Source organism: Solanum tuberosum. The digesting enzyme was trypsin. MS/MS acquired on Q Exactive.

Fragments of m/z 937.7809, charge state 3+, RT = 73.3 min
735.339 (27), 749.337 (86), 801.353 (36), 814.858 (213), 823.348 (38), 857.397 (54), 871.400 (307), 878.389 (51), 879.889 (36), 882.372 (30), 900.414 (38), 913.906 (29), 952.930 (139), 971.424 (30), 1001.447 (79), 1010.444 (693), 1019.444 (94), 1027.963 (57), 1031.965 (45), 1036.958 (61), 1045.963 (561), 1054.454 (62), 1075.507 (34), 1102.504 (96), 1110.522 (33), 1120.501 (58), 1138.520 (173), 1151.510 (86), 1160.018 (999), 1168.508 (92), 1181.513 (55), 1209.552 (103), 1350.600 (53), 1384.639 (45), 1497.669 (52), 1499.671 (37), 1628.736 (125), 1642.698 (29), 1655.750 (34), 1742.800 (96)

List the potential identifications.
TYLNGDHVTHPDFMLYDALDVVLY - 99%

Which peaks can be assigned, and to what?
1160.018 b20^2+; 1010.444 b17^2+; 1045.963 b18^2+; 871.400 b15^2+; 814.858 b14^2+; 1138.520 b10; 952.930 b16^2+; 1209.552 b21^2+; 1102.504 b19^2+; 1151.510 b20-NH3^2+; 749.337 b13^2+; 1001.447 b17-H2O^2+; 1036.958 b18-H2O^2+; 1350.600 b12; 1497.669 b13; 900.414 b8; 801.353 b7; 1110.522 a10